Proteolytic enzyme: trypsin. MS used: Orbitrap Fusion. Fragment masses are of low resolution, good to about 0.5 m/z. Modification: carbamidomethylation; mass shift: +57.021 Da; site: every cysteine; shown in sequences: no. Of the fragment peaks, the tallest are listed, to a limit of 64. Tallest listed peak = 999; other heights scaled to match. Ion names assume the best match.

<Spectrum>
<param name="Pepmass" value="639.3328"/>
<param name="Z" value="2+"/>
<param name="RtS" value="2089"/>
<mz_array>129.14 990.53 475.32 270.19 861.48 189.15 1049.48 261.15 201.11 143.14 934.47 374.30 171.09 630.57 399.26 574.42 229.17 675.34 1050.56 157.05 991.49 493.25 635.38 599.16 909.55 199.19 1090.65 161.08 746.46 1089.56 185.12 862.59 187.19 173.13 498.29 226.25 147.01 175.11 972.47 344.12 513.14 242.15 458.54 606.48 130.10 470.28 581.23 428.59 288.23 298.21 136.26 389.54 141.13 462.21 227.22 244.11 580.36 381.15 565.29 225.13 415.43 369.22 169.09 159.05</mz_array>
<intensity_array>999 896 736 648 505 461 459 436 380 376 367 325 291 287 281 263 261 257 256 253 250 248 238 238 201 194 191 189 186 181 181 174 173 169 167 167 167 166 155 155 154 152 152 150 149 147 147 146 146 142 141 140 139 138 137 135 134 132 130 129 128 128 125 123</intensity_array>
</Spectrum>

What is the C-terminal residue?
That is lysine (K).

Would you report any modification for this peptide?
Nope.

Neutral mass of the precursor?
It comes to 1276.651 Da, via (m/z − 1.00728) × 2.

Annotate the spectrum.
129.14 → y1-H2O
147.01 → y1
161.08 → a2
171.09 → b2-H2O
189.15 → b2
244.11 → y2-NH3
261.15 → y2
270.19 → b3-H2O
288.23 → b3
374.30 → y3
399.26 → b4-H2O
475.32 → y4
574.42 → y5
630.57 → precursor-H2O++
675.34 → y6
746.46 → y7
861.48 → y8
862.59 → y8 isotope
990.53 → y9
991.49 → y9 isotope
1089.56 → y10

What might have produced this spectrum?
STVEDATVTLNK - confident

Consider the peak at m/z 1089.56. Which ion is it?
Ion: y10. m/z: 1089.56. Corresponds to the last 10 residues (VEDATVTLNK), charge 1+.